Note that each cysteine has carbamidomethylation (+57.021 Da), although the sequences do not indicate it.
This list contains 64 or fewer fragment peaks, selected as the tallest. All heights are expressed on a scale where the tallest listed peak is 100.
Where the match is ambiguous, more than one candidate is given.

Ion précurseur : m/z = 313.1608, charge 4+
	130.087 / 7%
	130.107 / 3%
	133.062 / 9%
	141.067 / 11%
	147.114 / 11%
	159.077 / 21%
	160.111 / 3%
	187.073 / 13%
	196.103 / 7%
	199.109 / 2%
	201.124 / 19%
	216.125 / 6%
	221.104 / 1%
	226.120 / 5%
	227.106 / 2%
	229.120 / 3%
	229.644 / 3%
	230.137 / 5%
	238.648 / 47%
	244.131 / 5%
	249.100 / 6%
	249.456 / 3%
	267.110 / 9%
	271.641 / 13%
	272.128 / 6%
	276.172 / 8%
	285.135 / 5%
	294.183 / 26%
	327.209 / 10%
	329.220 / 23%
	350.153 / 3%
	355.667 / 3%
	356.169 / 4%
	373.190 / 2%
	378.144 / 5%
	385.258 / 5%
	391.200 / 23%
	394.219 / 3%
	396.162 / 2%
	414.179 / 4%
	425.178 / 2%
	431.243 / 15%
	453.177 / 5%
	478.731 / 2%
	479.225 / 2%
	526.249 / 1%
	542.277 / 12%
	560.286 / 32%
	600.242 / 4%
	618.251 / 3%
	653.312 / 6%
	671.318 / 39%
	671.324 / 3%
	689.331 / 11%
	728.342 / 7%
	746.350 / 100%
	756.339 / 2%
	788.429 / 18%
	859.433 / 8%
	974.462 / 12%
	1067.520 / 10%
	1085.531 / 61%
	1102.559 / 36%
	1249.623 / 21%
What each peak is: 147.114 (y1), 294.183 (y2), 431.243 (y3), 216.125 (y3++), 560.286 (y4), 689.331 (y5), 746.350 (y6), 249.456 (y6+++), 859.433 (y7), 974.462 (y8), 1102.559 (y9), 276.172 (b2), 391.200 (b3), 196.103 (b3++), 478.731 (b8++), 130.087 (y1-NH3), 542.277 (y4-H2O), 271.641 (y4-H2O++), 671.318 (y5-H2O), 728.342 (y6-H2O), 479.225 (y8-NH3++), 1085.531 (y9-NH3), 373.190 (b3-H2O), 244.131 (b4-NH3++), 1249.623 (prec), 159.077 (internal GE-CO), 187.073 (internal GE), 201.124 (internal DL-CO), 229.120 (internal DL), 249.100 (internal EH-H2O), 267.110 (internal EH), 285.135 (internal HF), 414.179 (internal EHF), 453.177 (internal GEEH)
Top hit: FKDLGEEHFK
Confidence in the match: 99%
Lower-ranked matches: -
Chemical formula: C58H84N14O17; Error: +0.2 ppm; Matched intensity: 73%; Backbone bonds with an ion: 9 of 9; Protein match: Albumin (ALB, P02769); Order taken from the database: none

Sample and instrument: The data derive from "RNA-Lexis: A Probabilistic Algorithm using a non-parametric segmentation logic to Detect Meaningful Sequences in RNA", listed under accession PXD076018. The specimen is from Homo sapiens. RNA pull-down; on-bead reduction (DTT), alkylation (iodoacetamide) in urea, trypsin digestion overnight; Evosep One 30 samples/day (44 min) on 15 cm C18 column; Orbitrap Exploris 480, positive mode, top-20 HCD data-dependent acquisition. Proteolysis: trypsin. Instrument of acquisition: Orbitrap Exploris 480. These are deconvoluted peaks, so an ion of higher charge, the precursor included, can appear at its 1+ m/z.